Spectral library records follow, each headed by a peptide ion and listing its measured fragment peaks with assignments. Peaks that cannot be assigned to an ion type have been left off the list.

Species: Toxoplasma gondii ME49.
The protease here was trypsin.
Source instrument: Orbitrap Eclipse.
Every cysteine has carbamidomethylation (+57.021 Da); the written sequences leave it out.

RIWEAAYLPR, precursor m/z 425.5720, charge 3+
102.055=7 [imm E]
136.075=68 [imm Y]
157.108=7 [y1-H2O]
158.092=9 [y1-NH3]
159.091=7 [imm W]
175.119=44 [y1]
207.113=9 [internal AY-CO]
235.108=6 [internal AY]
242.198=7 [a2]
249.160=21 [internal YL-CO]
255.145=37 [y2-NH3]
270.192=13 [b2]
272.172=58 [y2]
277.154=11 [internal YL]
368.230=6 [y3-NH3]
385.256=40 [y3]
428.272=9 [a3]
456.267=23 [b3]
548.319=92 [y4]
557.320=29 [a4]
568.286=5 [b4-NH3]
585.314=100 [b4]
619.356=51 [y5]
628.356=23 [a5]
656.351=56 [b5]
690.394=17 [y6]
699.393=23 [a6]
727.387=27 [b6]
862.454=10 [a7]
890.450=8 [b7]
Match probability: 99%

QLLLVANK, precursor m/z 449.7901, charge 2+
84.044=17 [imm Q-NH3]
84.080=21 [imm K-NH3]
86.096=100 [imm L/I]
87.055=4 [imm N]
101.071=9 [a1]
129.102=53 [y1-H2O]
130.086=10 [y1-NH3]
143.118=4 [internal VA-CO]
147.113=18 [y1]
171.113=4 [internal VA]
185.165=8 [internal LV-CO]
199.180=14 [internal LL-CO]
213.160=7 [internal LV]
214.155=27 [a2]
224.139=20 [b2-H2O]
225.123=5 [b2-NH3]
227.175=17 [internal LL]
242.150=8 [b2]
243.145=4 [y2-H2O]
244.130=15 [y2-NH3]
261.156=34 [y2]
285.155=5 [internal VAN]
315.166=5 [y3-NH3]
326.243=5 [internal LLV]
332.193=42 [y3]
337.224=20 [b3-H2O]
338.208=15 [b3-NH3]
355.235=3 [b3]
431.262=44 [y4]
440.785=20 [precursor-H2O²⁺]
544.346=31 [y5]
549.376=15 [b5-H2O]
620.414=10 [b6-H2O]
657.430=25 [y6]
Match probability: 99%